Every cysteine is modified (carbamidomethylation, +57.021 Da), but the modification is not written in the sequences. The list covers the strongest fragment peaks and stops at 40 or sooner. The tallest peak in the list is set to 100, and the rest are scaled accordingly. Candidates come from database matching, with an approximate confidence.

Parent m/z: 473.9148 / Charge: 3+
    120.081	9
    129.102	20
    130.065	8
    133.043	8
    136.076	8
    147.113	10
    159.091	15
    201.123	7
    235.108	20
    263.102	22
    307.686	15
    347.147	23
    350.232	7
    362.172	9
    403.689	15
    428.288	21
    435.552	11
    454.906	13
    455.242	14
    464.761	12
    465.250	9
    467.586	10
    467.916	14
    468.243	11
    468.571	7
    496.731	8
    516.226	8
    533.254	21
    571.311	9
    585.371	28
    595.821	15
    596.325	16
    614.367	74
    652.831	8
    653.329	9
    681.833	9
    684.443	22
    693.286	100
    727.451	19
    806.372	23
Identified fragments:
129.10  y(1)-H2O
133.04  immonium C(cam)
147.11  y(1)
159.09  immonium W
201.12  internal IS
307.69  b(5)^2
347.15  y(5)^2
403.69  y(6)^2
428.29  b(4)
467.92  parent-H2O^3
468.24  parent-NH3^3
496.73  y(7)^2
516.23  y(4)-NH3
533.25  y(4)
614.37  b(5)
693.29  y(5)
727.45  b(6)
806.37  y(6)
Possible sequences:
1. KISVWICQEEK (confidence 99%)
Calculated monoisotopic mass: 1418.7228 Da | Mass error: -0.2 ppm | Share of listed intensity explained: 60% | Measured neutral mass: 1418.723 Da | Residues the ladder does not order: K1-V4, Q8-E10

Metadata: Recorded for this sample: run type: standard. Peptides were fragmented with HCD. The sample consists of synthetic peptides.